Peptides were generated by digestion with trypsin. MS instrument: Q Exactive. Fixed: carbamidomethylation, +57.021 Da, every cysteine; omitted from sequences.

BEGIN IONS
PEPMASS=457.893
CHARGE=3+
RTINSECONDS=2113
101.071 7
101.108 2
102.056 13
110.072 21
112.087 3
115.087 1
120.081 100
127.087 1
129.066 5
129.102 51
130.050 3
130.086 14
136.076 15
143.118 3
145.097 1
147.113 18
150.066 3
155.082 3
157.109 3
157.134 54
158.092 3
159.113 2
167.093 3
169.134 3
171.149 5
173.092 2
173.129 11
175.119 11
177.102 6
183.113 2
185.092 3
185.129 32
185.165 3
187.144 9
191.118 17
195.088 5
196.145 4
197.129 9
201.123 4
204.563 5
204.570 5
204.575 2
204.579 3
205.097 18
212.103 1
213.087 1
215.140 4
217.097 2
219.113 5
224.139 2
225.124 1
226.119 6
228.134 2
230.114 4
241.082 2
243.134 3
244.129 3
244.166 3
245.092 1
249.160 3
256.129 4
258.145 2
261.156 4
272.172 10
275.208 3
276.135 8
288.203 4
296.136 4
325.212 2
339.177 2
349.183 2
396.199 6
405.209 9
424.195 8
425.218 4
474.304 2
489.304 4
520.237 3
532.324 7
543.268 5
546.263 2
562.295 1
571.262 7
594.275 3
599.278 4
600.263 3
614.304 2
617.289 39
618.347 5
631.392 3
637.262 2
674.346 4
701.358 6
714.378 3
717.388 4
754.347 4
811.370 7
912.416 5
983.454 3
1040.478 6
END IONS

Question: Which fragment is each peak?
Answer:
m/z 147.113: y1 +K
m/z 261.156: y2 +N
m/z 405.209: y4 +GS
m/z 520.237: y5 +D
m/z 617.289: y6 +P
m/z 754.347: y7 +H
m/z 811.370: y8 +G
m/z 912.416: y9 +T
m/z 983.454: y10 +A
m/z 1040.478: y11 +G
m/z 594.275: y12^2 +F
m/z 185.129: b2 +IA
m/z 129.102: y1-18
m/z 130.086: y1-17
m/z 244.129: y2-17
m/z 599.278: y6-18
m/z 600.263: y6-17
m/z 157.134: a2
m/z 101.071: internal GA-28
m/z 129.066: internal GA
m/z 145.097: internal AT-28
m/z 155.082: internal AT-18
m/z 167.093: internal GH-28
m/z 173.092: internal AT
m/z 177.102: internal FG-28
m/z 185.092: internal PD-28
m/z 191.118: internal AF-28
m/z 195.088: internal GH
m/z 205.097: internal FG
m/z 212.103: internal GAT-18
m/z 213.087: internal PD
m/z 219.113: internal AF
m/z 230.114: internal GAT
m/z 276.135: internal AFG
m/z 296.136: internal TGH
m/z 101.108: Imm-K
m/z 110.072: Imm-H
m/z 120.081: Imm-F

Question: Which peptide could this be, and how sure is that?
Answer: IAFGATGHPDGSNK
Chance of being right: 99%

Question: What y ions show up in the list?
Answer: y1, y2, y4, y5, y6, y7, y8, y9, y10, y11 and y12.

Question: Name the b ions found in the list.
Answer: b2.

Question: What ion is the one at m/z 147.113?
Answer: The peak at m/z 147.113 comes from y1, that is, the last residue (K), charge 1+.

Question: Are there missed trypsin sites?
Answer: No, none.